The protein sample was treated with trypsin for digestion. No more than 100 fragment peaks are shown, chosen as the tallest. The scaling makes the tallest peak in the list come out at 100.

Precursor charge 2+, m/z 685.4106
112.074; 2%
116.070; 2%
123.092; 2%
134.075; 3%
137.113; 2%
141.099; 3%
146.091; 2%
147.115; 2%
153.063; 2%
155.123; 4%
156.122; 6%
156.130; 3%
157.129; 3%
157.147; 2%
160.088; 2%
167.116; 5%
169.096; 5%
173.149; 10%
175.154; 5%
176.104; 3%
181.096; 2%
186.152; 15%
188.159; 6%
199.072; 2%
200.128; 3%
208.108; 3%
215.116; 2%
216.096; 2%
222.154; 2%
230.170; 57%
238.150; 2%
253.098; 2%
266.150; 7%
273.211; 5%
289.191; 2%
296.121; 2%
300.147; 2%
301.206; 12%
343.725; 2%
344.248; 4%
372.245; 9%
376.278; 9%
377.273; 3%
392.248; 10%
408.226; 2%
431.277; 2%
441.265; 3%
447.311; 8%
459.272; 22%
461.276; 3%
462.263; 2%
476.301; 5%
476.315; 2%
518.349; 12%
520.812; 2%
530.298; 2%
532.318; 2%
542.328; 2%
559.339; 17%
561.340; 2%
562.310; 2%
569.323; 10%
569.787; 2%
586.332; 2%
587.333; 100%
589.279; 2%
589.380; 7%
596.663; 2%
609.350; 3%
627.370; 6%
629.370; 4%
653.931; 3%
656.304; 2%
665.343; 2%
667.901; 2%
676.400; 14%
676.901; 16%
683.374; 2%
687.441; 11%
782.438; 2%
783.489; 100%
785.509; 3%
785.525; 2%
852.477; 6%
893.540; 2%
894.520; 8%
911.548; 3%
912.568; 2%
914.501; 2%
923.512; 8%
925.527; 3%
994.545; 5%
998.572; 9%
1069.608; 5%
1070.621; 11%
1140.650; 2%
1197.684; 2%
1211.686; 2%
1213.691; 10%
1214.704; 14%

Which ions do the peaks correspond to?
* 376.278 = y1+
* 447.311 = y2+
* 518.349 = y3+
* 589.380 = y4+
* 343.725 = y5++
* 783.489 = y6+
* 392.248 = y6++
* 911.548 = y7+
* 998.572 = y8+
* 1069.608 = y9+
* 301.206 = b1+
* 372.245 = b2+
* 459.272 = b3+
* 587.333 = b4+
* 852.477 = b7+
* 923.512 = b8+
* 994.545 = b9+
* 894.520 = y7-NH3+
* 441.265 = b3-H2O+
* 569.323 = b4-H2O+
* 273.211 = a1+
* 344.248 = a2+
* 431.277 = a3+
* 559.339 = a4+
* 676.400 = p-H2O++
* 676.901 = p-NH3++
* 169.096 = int. PA
* 216.096 = int. SQ
* 266.150 = int. PPA
* 408.226 = int. PPAAA
* 230.170 = cleaved tag

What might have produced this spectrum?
{"[+229.1629]-AASQPPAAAK[+229.1629]": "99%"}

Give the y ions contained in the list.
y1, y2, y3, y4, y5, y6, y7, y8 and y9.

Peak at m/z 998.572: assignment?
Assignment for m/z 998.572: y8+, i.e. the last 8 residues (SQPPAAAK), charge 1+.

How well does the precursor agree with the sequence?
The mass error is -4.7 ppm, as the calculated m/z is 685.4138.

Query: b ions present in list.
b1, b2, b3, b4, b7, b8 and b9.